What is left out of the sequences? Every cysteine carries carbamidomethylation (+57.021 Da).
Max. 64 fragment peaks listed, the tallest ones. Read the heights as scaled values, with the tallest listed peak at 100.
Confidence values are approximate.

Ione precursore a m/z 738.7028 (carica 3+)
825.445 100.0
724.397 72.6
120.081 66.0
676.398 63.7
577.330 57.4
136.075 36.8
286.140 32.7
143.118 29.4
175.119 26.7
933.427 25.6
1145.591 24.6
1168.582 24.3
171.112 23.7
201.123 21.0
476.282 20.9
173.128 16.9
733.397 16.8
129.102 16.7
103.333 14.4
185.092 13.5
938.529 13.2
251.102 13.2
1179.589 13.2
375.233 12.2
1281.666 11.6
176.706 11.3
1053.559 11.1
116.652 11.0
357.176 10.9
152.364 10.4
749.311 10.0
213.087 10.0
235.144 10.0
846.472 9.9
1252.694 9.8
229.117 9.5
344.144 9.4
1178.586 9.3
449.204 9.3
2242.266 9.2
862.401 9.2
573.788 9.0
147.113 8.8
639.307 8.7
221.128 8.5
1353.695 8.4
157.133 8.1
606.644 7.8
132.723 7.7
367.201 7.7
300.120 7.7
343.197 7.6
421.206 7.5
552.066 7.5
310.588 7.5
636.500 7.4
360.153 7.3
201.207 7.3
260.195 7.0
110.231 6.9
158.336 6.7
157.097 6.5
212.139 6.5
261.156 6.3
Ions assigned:
| m/z | ion |
|---|---|
| 120.081 | imm(F) |
| 136.075 | imm(Y) |
| 143.118 | a2 |
| 171.112 | b2 |
| 173.128 | int. TV-CO |
| 175.119 | y1 |
| 201.123 | int. TV |
| 229.117 | int. ID |
| 286.140 | b3 |
| 344.144 | int. IDD |
| 357.176 | int. GDIA |
| 375.233 | y3 |
| 421.206 | a4 |
| 449.204 | b4 |
| 476.282 | y4 |
| 577.330 | y5 |
| 724.397 | y6 |
| 733.397 | y13²⁺ |
| 749.311 | b7 |
| 825.445 | y7 |
| 862.401 | b8 |
| 933.427 | b9 |
| 938.529 | y8 |
| 1053.559 | y9 |
| 1168.582 | y10 |
| 1281.666 | y11 |
First choice: GIDYQGDIAIDDITFTTTVR - high
PTMs: none
Molecular formula: C97H152N24O35
Explained intensity: 62%
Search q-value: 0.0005
Observed mass: 2213.087 Da

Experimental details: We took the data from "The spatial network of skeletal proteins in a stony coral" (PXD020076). Species: Stylophora pistillata. Sample details: material: skeleton (cleaned skeletal powder); treatment: BS3 cross-linking; extract: EDTA-soluble skeletal organic matrix. Protein digestion was performed with trypsin. Mass spectrometer: Q Exactive HF.